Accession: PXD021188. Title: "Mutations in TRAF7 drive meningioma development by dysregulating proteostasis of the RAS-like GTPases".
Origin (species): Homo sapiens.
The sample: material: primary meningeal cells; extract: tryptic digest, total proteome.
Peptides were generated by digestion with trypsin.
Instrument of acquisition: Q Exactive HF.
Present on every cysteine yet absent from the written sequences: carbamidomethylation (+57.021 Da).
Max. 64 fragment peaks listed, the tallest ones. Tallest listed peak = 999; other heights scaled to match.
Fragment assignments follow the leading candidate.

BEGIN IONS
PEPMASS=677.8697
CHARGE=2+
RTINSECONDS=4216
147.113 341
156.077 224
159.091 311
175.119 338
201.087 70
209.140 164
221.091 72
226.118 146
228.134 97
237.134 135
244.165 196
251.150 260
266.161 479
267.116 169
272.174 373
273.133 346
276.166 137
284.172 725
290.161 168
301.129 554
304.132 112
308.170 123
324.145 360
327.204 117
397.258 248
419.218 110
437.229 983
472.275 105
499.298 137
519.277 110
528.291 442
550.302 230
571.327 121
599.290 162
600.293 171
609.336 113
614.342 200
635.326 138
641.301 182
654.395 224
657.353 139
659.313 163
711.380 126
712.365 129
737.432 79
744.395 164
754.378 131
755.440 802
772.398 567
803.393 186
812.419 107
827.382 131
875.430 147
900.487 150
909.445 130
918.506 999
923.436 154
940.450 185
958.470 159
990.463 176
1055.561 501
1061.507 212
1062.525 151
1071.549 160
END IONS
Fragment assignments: 147.113 is y1, 284.172 is y2, 397.258 is y3, 654.395 is y6, 755.440 is y7, 918.506 is y8, 1055.561 is y9, 528.291 is y9++, 437.229 is b3, 600.293 is b4, 958.470 is b8, 266.161 is y2-H2O, 737.432 is y7-H2O, 900.487 is y8-H2O, 519.277 is y9-H2O++, 419.218 is b3-H2O, 827.382 is b7-H2O, 272.174 is a2, 251.150 is int. LH, 273.133 is int. HY-CO, 301.129 is int. HY, 324.145 is int. WH, 159.091 is imm(W)
Suggested sequence: IWHYTGSILHK, 99%
Elemental formula: C65H95N17O15 | Error: +4.1 ppm | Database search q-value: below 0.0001 | Order not fixed by the main ion series: I1-W2, G6-I8